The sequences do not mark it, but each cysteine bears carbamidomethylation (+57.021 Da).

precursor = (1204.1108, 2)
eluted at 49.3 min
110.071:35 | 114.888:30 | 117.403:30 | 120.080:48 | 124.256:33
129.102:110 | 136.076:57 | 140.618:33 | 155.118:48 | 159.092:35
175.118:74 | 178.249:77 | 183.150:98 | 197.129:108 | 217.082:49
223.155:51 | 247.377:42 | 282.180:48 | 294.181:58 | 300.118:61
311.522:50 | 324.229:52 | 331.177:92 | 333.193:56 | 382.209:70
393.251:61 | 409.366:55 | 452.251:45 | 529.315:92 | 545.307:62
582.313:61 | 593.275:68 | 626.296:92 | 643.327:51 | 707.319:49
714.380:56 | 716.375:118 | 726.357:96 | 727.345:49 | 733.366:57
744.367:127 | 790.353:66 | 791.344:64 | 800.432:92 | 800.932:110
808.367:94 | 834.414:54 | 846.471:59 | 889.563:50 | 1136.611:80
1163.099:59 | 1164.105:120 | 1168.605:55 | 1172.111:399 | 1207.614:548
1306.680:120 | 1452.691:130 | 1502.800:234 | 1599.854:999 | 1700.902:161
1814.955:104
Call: (+26.02)-KGSM(+15.99)FNTPPVVPIYTAMENLR
Confidence in the match: 0.45
Annotation:
- imm. F, 120.080
- imm. Y, 136.076
- b(1), 155.118
- y(1), 175.118
- int. PV, 197.129
- int. PPV, 294.181
- b(4)-CH4SO, 382.209
- int. PPVV, 393.251
- b(5), 593.275
- b(6), 707.319
- y(6), 733.366
- b(7)-CH4SO, 744.367
- b(7)-H2O, 790.353
- b(7)-NH3, 791.344
- y(14)^2, 800.432
- y(14)^2 iso1, 800.932
- b(7), 808.367
- y(7), 834.414
- b(11)-CH4SO, 1136.611
- prec-CH4SO^2, 1172.111
- y(10), 1207.614
- y(11), 1306.680
- y(13), 1502.800
- y(14), 1599.854
- y(15), 1700.902
- y(16), 1814.955

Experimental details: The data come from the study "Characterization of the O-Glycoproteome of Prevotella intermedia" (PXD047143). Taxon: Prevotella intermedia ATCC 25611 = DSM 20706. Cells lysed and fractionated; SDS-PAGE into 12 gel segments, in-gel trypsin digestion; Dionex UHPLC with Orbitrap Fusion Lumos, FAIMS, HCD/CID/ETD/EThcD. Sample conditions: strain: ATCC 25611. Enzyme: trypsin. What were the spectra measured on? Orbitrap Fusion Lumos.